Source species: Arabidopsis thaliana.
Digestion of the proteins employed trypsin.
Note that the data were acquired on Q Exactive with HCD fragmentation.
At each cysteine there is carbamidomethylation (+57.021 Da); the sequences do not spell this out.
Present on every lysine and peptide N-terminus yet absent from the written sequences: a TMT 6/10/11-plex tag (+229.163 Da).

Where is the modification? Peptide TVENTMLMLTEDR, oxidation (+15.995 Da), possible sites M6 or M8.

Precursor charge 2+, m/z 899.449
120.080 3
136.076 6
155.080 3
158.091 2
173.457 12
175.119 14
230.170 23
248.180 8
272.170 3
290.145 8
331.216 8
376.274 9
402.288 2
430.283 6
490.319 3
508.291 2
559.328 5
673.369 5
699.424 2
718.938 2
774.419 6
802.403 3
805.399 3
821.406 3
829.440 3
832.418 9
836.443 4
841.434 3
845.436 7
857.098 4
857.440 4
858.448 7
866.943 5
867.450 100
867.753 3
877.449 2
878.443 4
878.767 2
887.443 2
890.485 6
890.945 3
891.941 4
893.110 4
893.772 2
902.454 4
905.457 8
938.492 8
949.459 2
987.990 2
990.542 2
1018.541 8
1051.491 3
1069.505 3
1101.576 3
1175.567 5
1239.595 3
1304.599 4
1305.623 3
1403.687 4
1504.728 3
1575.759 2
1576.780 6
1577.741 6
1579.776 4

ion(s): b6 at 905.457 and b7 at 1018.541 | fits: M8 | does not fit: M6. site: M8 | peptide: TVENTMLM(+15.99)LTEDR.

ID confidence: firm, 99%
Marked peaks: 158.09 is y1-NH3; 175.12 is y1; 230.17 is cleaved tag; 290.15 is y2; 331.22 is b1; 402.29 is a2; 430.28 is b2; 559.33 is b3; 673.37 is b4; 774.42 is b5; 829.44 is y7-CH4SO; 867.45 is parent-CH4SO++; 887.44 is b6-H2O; 905.46 is b6; 990.54 is a7; 1018.54 is b7; 1101.58 is b8-CH4SO; 1175.57 is y10-CH4SO; 1403.69 is y12-CH4SO